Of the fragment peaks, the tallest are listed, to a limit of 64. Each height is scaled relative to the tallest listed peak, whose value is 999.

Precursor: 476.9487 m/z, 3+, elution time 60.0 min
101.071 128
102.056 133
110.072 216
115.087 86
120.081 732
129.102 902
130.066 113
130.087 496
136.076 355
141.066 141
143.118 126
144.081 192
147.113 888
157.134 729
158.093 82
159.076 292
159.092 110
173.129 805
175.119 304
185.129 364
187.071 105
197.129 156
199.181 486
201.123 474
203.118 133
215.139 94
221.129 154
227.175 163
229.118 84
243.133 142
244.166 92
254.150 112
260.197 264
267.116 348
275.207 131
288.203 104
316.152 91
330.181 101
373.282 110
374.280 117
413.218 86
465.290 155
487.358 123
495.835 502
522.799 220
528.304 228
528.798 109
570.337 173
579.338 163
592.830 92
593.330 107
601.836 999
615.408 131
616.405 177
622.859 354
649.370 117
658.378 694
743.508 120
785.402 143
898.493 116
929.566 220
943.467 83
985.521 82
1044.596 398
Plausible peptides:
1) LASLDGEKLELLK | confident, 99%
Precursor mass error: +0.5 ppm
Intensity explained: 43%
Cleavages seen: 10 of 12
Organism: Homo sapiens
Stretches of unproven order: G6-E7, L9-E10
Annotation:
* 129.102 = y(1)-H2O
* 147.113 = y(1)
* 157.134 = a(2)
* 658.378 = y(12)++
* 130.087 = y(1)-NH3
* 1044.596 = y(9)
* 185.129 = b(2)
* 622.859 = y(11)++
* 260.197 = y(2)
* 929.566 = y(8)
* 522.799 = y(9)++
* 570.337 = y(10)-H2O++
* 579.338 = y(10)++
* 465.290 = y(8)++
* 102.056 = imm E
* 615.408 = y(5)
* 743.508 = y(6)
* 649.370 = y(12)-H2O++
* 254.150 = b(3)-H2O
* 373.282 = y(3)
* 244.166 = a(3)
* 316.152 = internal SLD

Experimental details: Species sampled: Homo sapiens. Sample conditions: material: liver tissue; method: LC-MS/MS, Q Exactive HF. Spectra were acquired by HCD fragmentation.